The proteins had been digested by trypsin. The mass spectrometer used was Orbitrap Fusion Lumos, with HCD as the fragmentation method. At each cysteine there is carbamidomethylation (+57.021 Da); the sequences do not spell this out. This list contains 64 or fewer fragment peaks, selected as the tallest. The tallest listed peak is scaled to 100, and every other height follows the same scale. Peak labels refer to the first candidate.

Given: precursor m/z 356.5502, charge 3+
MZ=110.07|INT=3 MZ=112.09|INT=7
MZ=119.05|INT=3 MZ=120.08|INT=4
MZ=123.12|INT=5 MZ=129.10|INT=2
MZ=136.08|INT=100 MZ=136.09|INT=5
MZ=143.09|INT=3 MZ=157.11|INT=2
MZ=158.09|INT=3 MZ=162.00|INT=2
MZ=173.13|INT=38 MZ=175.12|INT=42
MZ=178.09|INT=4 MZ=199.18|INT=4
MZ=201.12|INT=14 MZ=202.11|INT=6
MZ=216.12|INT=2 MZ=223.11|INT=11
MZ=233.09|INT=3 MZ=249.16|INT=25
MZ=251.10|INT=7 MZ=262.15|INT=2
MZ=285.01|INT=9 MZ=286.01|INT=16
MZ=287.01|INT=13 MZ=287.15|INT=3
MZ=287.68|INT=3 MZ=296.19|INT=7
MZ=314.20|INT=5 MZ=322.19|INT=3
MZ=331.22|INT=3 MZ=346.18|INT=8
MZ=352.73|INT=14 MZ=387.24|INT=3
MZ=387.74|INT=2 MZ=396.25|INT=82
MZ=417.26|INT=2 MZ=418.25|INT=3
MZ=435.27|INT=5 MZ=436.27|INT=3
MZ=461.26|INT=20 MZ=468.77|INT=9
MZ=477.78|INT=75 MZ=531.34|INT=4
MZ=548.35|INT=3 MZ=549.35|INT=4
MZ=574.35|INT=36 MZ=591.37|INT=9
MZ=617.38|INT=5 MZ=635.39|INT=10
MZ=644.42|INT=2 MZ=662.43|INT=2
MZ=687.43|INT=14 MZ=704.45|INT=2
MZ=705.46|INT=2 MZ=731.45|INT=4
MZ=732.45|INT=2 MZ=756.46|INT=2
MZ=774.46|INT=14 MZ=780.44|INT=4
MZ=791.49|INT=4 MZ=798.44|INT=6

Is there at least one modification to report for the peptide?
The answer is no.

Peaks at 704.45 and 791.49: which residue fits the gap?
Spacing 87.04 -> serine (S), residue mass 87.03.

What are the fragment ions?
y1 = 175.12 | y2 = 331.22 | y4 = 591.37 | y4++ = 296.19 | y5 = 704.45 | y5++ = 352.73 | y6 = 791.49 | y6++ = 396.25 | y7++ = 477.78 | y1-H2O = 157.11 | y1-NH3 = 158.09 | y3-NH3 = 461.26 | y4-NH3 = 574.35 | y4-NH3++ = 287.68 | y5-NH3 = 687.43 | y6-NH3 = 774.46 | y6-H2O++ = 387.24 | y6-NH3++ = 387.74 | y7-H2O++ = 468.77 | b3-H2O = 346.18 | a2 = 249.16 | internal SL-CO = 173.13 | internal SL = 201.12 | internal YS-CO = 223.11 | internal YS-H2O = 233.09 | internal YS = 251.10 | internal LFR = 417.26 | imm. R-NH3 = 112.09 | imm. F = 120.08 | imm. Y = 136.08

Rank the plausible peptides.
LYSLLFRR
Conf.: 0.99
Other contenders: none close

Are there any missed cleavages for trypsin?
Cleavage did not occur after R7; the total is 1.

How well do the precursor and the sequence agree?
Since the calculated m/z is 356.5502, the error works out to 0.0 ppm.

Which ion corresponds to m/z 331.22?
m/z 331.22 is y2: the last 2 residues (RR), charge 1+.